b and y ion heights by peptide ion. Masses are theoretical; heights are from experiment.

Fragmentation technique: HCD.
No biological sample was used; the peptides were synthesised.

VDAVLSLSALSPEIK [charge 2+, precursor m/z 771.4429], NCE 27
1) 147.113   13 "y1"
2) 215.103   17 "b2"
3) 260.197   11 "y2"
4) 286.140   82 "b3"
5) 385.208   37 "b4"
6) 486.292   57 "y4"
7) 498.292   16 "b5"
8) 573.324   49 "y5"
9) 585.324   10 "b6"
10) 686.408   27 "y6"
11) 698.408   6 "b7"
12) 757.445   35 "y7"
13) 785.440   6 "b8"
14) 844.477   87 "y8"
15) 856.477   7 "b9"
16) 957.562   37 "y9"
17) 969.562   8 "b10"
18) 1044.594   100 "y10"
19) 1157.678   77 "y11"
20) 1256.746   9 "y12"

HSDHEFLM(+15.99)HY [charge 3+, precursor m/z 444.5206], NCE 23
1) 182.081   100 "y1"
2) 225.098   25 "b2"
3) 239.096   43 "b4^2+"
4) 303.617   83 "b5^2+"
5) 319.140   24 "y2"
6) 377.151   14 "b6^2+"
7) 433.693   10 "b7^2+"
8) 466.175   14 "y3"
9) 477.184   32 "b4"
10) 507.211   18 "b8^2+"
11) 579.260   26 "y4"
12) 597.748   21 "y9^2+"
13) 606.227   11 "b5"
14) 726.328   45 "y5"
15) 855.371   13 "y6"
16) 1013.415   14 "b8"

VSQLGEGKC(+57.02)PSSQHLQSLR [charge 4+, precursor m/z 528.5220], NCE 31
1) 175.119   9 "y1"
2) 187.108   23 "b2"
3) 288.203   2 "y2"
4) 315.166   11 "b3"
5) 375.235   7 "y3"
6) 377.222   13 "y6^2+"
7) 384.876   5 "y10^3+"
8) 428.250   3 "b4"
9) 438.219   6 "y11^3+"
10) 480.917   2 "y12^3+"
11) 484.767   4 "y8^2+"
12) 485.272   6 "b5"
13) 499.237   2 "b14^3+"
14) 499.925   22 "y13^3+"
15) 503.294   17 "y4"
16) 528.283   54 "y9^2+"
17) 536.931   7 "b15^3+"
18) 542.939   6 "y14^3+"
19) 561.946   82 "y15^3+"
20) 576.810   54 "y10^2+"
21) 599.641   72 "y16^3+"
22) 616.378   15 "y5"
23) 642.327   18 "y17^3+"
24) 656.825   34 "y11^2+"
25) 671.336   100 "b7"
26) 671.337   100 "y18^3+"
27) 749.383   20 "y13^2+"
28) 753.437   14 "y6"
29) 813.904   6 "y14^2+"
30) 842.415   36 "y15^2+"
31) 881.495   3 "y7"
32) 898.957   21 "y16^2+"
33) 968.527   3 "y8"
34) 1055.559   3 "y9"
35) 1152.612   5 "y10"
36) 1312.643   2 "y11"

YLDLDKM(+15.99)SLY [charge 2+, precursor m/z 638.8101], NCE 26
1) 182.081   48 "y1"
2) 277.155   49 "b2"
3) 295.165   9 "y2"
4) 382.197   3 "y3"
5) 392.182   32 "b3"
6) 491.731   17 "b8^2+"
7) 500.736   2 "y8^2+"
8) 505.266   5 "b4"
9) 529.233   2 "y4"
10) 548.273   13 "b9^2+"
11) 557.278   4 "y9^2+"
12) 620.293   8 "b5"
13) 657.328   7 "y5"
14) 748.388   4 "b6"
15) 772.355   24 "y6"
16) 885.439   19 "y7"
17) 895.423   6 "b7"
18) 982.455   43 "b8"
19) 1000.466   100 "y8"
20) 1095.539   36 "b9"
21) 1113.550   11 "y9"

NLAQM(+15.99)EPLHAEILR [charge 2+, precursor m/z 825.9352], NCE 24
1) 175.119   14 "y1"
2) 228.134   32 "b2"
3) 299.171   14 "b3"
4) 530.330   14 "y4"
5) 601.367   17 "y5"
6) 612.824   10 "y10^2+"
7) 676.853   23 "y11^2+"
8) 703.308   13 "b6"
9) 712.372   100 "y12^2+"
10) 738.426   10 "y6"
11) 768.914   9 "y13^2+"
12) 948.562   60 "y8"
13) 1077.605   33 "y9"
14) 1224.641   16 "y10"

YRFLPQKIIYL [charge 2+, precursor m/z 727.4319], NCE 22
1) 295.165   21 "y2"
2) 320.172   4 "b2"
3) 408.249   8 "y3"
4) 467.269   4 "b7^2+"
5) 521.333   3 "y4"
6) 523.811   49 "b8^2+"
7) 580.353   100 "b9^2+"
8) 649.428   3 "y5"
9) 661.885   54 "b10^2+"
10) 805.436   11 "b6"
11) 874.540   7 "y7"
12) 933.531   12 "b7"
13) 1046.615   21 "b8"
14) 1159.699   13 "b9"

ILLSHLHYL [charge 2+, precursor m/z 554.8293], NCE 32
1) 132.102   33 "y1"
2) 227.175   80 "b2"
3) 295.165   43 "y2"
4) 341.687   12 "y5^2+"
5) 385.203   21 "y6^2+"
6) 407.750   13 "b7^2+"
7) 432.224   54 "y3"
8) 441.745   34 "y7^2+"
9) 489.282   17 "b8^2+"
10) 498.287   42 "y8^2+"
11) 677.434   14 "b6"
12) 682.367   16 "y5"
13) 769.399   64 "y6"
14) 814.493   20 "b7"
15) 882.483   100 "y7"
16) 995.567   30 "y8"

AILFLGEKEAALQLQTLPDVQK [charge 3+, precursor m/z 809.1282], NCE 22
1) 147.113   9 "y1"
2) 185.128   16 "b2"
3) 275.171   12 "y2"
4) 298.213   17 "b3"
5) 374.240   7 "y3"
6) 445.281   18 "b4"
7) 464.759   12 "y8^2+"
8) 521.301   16 "y9^2+"
9) 536.805   6 "b10^2+"
10) 558.365   18 "b5"
11) 572.324   19 "b11^2+"
12) 585.330   16 "y10^2+"
13) 586.320   100 "y5"
14) 615.386   3 "b6"
15) 628.866   25 "b12^2+"
16) 641.872   7 "y11^2+"
17) 692.895   54 "b13^2+"
18) 699.404   34 "y6"
19) 744.429   7 "b7"
20) 749.437   32 "b14^2+"
21) 777.430   3 "y14^2+"
22) 800.451   77 "y7"
23) 813.467   12 "b15^2+"
24) 841.478   3 "y15^2+"
25) 863.991   21 "b16^2+"
26) 905.999   3 "y16^2+"
27) 920.533   5 "b17^2+"
28) 928.510   46 "y8"
29) 934.510   15 "y17^2+"
30) 991.052   9 "y18^2+"
31) 1041.594   31 "y9"
32) 1064.586   12 "y19^2+"
33) 1072.604   12 "b10"
34) 1121.128   5 "y20^2+"
35) 1143.641   28 "b11"
36) 1169.652   10 "y10"
37) 1256.725   21 "b12"
38) 1384.783   15 "b13"
39) 1497.868   5 "b14"

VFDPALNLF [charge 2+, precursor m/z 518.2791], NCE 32
1) 166.086   100 "y1"
2) 279.170   17 "y2"
3) 362.171   24 "b3"
4) 530.261   39 "b5"
5) 643.345   18 "b6"
6) 757.388   39 "b7"

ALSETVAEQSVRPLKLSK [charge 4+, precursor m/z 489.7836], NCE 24
1) 147.113   14 "y1"
2) 185.128   34 "b2"
3) 272.160   8 "b3"
4) 343.234   3 "y6^2+"
5) 401.203   3 "b4"
6) 421.285   3 "y7^2+"
7) 452.605   8 "y12^3+"
8) 485.628   8 "y13^3+"
9) 502.251   9 "b5"
10) 514.335   20 "y9^2+"
11) 519.310   8 "y14^3+"
12) 578.364   27 "y10^2+"
13) 591.335   15 "y16^3+"
14) 601.319   3 "b6"
15) 629.030   3 "y17^3+"
16) 642.885   39 "y11^2+"
17) 678.404   100 "y12^2+"
18) 727.938   28 "y13^2+"
19) 778.462   61 "y14^2+"
20) 842.983   2 "y15^2+"
21) 886.499   4 "y16^2+"

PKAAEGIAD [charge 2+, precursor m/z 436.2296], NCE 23
1) 134.045   36 "y1"
2) 205.082   99 "y2"
3) 226.155   9 "b2"
4) 297.192   3 "b3"
5) 318.166   2 "y3"
6) 334.192   18 "b7^2+"
7) 368.229   5 "b4"
8) 369.711   13 "b8^2+"
9) 375.187   2 "y4"
10) 497.272   9 "b5"
11) 504.230   1 "y5"
12) 554.293   13 "b6"
13) 646.304   1 "y7"
14) 667.377   100 "b7"
15) 738.414   25 "b8"
16) 774.399   3 "y8"

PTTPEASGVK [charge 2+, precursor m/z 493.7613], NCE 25
1) 147.113   16 "y1"
2) 199.108   44 "b2"
3) 300.155   18 "b3"
4) 344.187   7 "y7^2+"
5) 394.711   10 "y8^2+"
6) 461.272   3 "y5"
7) 526.251   4 "b5"
8) 590.314   4 "y6"
9) 687.367   100 "y7"
10) 788.415   73 "y8"
11) 889.463   44 "y9"